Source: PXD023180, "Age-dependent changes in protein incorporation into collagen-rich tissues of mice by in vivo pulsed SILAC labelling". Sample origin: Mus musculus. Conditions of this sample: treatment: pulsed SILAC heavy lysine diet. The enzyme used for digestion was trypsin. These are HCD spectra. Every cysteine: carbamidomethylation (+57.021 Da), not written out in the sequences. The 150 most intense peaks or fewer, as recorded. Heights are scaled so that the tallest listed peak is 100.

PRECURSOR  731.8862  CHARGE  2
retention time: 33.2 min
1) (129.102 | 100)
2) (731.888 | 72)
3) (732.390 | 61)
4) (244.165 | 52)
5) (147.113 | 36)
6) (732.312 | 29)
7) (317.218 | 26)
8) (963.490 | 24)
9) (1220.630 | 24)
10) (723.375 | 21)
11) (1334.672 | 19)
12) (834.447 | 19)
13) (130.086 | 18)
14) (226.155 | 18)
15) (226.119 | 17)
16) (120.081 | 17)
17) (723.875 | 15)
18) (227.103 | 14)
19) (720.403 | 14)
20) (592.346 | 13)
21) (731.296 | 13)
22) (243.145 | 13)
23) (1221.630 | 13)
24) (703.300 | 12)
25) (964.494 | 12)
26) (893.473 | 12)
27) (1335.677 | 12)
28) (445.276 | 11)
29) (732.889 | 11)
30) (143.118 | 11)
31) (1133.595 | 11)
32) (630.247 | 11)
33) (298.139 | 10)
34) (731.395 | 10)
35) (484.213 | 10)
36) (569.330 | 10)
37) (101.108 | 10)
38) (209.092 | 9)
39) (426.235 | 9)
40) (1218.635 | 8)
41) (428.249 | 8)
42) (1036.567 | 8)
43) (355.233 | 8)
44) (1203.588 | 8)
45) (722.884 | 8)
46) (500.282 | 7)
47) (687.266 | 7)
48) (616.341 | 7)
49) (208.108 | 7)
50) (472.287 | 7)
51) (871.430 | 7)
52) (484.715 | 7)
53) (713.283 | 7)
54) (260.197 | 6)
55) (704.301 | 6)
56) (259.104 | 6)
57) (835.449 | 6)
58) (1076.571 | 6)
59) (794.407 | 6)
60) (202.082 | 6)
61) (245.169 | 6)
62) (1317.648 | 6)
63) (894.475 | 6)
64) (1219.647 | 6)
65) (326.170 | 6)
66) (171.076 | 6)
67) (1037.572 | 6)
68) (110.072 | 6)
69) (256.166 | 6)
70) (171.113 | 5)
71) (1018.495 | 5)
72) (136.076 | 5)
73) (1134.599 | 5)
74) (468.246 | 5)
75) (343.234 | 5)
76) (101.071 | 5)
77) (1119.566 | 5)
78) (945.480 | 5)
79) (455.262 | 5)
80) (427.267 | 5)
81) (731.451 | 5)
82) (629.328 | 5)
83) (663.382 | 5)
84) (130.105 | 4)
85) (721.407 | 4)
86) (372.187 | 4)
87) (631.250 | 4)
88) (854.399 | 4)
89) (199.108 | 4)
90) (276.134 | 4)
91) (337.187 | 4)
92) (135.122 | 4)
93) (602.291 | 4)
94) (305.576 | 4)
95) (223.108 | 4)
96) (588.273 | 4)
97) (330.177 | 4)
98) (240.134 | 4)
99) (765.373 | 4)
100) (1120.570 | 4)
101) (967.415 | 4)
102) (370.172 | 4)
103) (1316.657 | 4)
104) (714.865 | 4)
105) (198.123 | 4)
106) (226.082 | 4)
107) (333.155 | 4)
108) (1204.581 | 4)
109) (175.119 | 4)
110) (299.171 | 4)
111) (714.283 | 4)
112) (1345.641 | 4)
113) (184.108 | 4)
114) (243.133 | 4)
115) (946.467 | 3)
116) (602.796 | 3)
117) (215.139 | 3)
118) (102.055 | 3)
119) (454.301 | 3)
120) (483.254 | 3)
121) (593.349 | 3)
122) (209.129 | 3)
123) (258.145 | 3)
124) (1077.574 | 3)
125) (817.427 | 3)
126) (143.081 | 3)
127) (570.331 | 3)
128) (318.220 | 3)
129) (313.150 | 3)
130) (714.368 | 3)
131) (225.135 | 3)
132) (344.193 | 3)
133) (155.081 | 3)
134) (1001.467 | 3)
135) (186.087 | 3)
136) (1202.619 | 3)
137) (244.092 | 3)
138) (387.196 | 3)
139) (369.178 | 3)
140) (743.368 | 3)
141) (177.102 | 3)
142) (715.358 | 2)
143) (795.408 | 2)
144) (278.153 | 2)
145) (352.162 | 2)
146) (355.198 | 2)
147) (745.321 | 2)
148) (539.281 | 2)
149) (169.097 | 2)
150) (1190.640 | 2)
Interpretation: KNSGIENGAFQGLK
Reliability: high, 99%
Also possible: nothing close
Chemical formula: C63H103N19O21 | Mass error: +0.2 ppm | Matched intensity: 63% | Backbone bonds with an ion: 13 of 13 | From protein: Decorin (Dcn, P28654) | Organism: Mus musculus | Measured neutral mass: 1461.758 Da | Order taken from the database: none
Assignments: y1 = 147.113; y2 = 260.197; y3 = 317.218; y4 = 445.276; y5 = 592.346; y6 = 663.382; y7 = 720.403; y8 = 834.447; y9 = 963.490; y10 = 1076.571; y11 = 1133.595; y12 = 1220.630; y13 = 1334.672; b2 = 243.145; b3 = 330.177; b4 = 387.196; b5 = 500.282; b6 = 629.328; b7 = 743.368; b7^2 = 372.187; b9 = 871.430; b10 = 1018.495; b12^2 = 602.291; b13 = 1316.657; y1-H2O = 129.102; y1-NH3 = 130.086; y4-H2O = 427.267; y4-NH3 = 428.249; y8-NH3 = 817.427; y9-H2O = 945.480; y9-NH3 = 946.467; y12-H2O = 1202.619; y13-NH3 = 1317.648; b2-H2O = 225.135; b2-NH3 = 226.119; b3-NH3 = 313.150; b4-NH3 = 370.172; b5-NH3 = 483.254; b9-NH3 = 854.399; b10-NH3 = 1001.467; a1 = 101.108; a5 = 472.287; prec-H2O^2 = 722.884; prec-NH3^2 = 723.375; prec^2 = 731.888; int GI-CO = 143.118; int GI = 171.113; int QG = 186.087; int NS = 202.082; int IE-CO = 215.139; int EN-H2O = 226.082; int SGI-H2O = 240.134; int IE = 243.133; int EN = 244.092; int SGI = 258.145; int NSG = 259.104; int FQ = 276.134; int QGL = 299.171; int FQG = 333.155; imm. Q = 101.071; imm. E = 102.055; imm. F = 120.081; y1-H2O isotope = 130.105; y3 isotope = 318.220; y5 isotope = 593.349; b12^2 isotope = 602.796; y7 isotope = 721.407; prec-NH3^2 isotope = 723.875; prec^2 isotope = 732.390; prec^2 2nd isotope = 732.889; y8 isotope = 835.449; y9 isotope = 964.494; y10 isotope = 1077.574; y11 isotope = 1134.599; y12 isotope = 1221.630; y13 isotope = 1335.677